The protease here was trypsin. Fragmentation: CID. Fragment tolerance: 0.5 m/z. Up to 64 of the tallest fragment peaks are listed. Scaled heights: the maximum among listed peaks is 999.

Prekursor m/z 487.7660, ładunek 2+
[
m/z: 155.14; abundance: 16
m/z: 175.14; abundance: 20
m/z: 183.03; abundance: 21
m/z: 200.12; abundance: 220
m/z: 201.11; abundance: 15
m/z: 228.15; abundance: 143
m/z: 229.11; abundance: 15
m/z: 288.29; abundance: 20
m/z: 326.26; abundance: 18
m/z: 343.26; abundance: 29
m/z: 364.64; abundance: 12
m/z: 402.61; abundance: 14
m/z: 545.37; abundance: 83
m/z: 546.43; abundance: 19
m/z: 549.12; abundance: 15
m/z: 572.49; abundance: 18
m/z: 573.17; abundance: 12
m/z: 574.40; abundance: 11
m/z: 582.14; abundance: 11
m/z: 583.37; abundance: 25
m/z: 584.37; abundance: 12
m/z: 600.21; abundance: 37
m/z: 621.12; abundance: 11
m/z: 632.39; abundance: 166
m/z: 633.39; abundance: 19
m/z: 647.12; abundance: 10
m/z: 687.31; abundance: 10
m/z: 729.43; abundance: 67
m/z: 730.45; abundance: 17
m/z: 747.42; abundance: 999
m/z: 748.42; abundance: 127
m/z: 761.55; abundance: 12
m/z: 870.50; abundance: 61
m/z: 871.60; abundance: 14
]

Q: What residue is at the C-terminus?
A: Residue: arginine (R).

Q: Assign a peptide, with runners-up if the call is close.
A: NIDSGLSIR - 0.99

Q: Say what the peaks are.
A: y(7) 747.42 | a(2) 200.12 | y(6) 632.39 | b(2) 228.15 | y(7)+i 748.42 | y(5) 545.37 | y(7)-H2O 729.43 | b(6) 600.21 | b(3) 343.26 | b(6)-NH3 583.37 | y(1) 175.14 | y(5)+i 546.43 | y(6)+i 633.39 | b(6)-NH3+i 584.37

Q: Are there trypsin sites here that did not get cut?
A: Zero missed sites.

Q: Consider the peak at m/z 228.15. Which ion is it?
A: m/z 228.15 is identified as b(2), representing the first 2 residues (NI), charge 1+.